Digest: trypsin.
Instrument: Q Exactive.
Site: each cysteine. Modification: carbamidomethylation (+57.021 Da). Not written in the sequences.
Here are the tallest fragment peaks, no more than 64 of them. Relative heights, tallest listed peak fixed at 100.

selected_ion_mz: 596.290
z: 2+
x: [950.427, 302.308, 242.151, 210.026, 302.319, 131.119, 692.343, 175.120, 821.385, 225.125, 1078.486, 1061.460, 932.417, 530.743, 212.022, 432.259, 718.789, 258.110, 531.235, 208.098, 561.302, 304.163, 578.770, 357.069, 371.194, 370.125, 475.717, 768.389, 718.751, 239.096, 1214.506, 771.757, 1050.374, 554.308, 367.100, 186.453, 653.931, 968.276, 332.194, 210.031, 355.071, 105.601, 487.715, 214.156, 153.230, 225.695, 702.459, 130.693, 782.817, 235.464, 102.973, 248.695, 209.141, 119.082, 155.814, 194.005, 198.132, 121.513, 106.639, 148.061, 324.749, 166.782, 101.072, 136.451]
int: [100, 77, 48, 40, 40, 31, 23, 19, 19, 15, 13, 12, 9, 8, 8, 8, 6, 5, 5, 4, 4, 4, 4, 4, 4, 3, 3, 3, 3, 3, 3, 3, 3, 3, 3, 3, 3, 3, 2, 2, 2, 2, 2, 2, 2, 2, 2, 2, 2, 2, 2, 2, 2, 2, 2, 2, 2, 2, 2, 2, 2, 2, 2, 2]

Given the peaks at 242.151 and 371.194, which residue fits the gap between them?
Observed difference: 129.043. Matching residue: glutamate (E). Residue mass: 129.043.

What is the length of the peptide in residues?
Length: 9 residues.

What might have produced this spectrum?
IQEEMEKER
Est. probability: 0.99

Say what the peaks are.
imm. Q at 101.07; y1 at 175.12; a2 at 214.16; b2-NH3 at 225.13; b2 at 242.15; int(QE) at 258.11; y2 at 304.16; b3 at 371.19; y3 at 432.26; y7^2 at 475.72; y8-H2O^2 at 530.74; y8-NH3^2 at 531.24; y4 at 561.30; y5 at 692.34; y6 at 821.39; y7-H2O at 932.42; y7 at 950.43; y8-NH3 at 1061.46; y8 at 1078.49

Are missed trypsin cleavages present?
1; cleavage was missed after K7.

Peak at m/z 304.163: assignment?
For m/z 304.163, the assignment is y2: the last 2 residues (ER), charge 1+.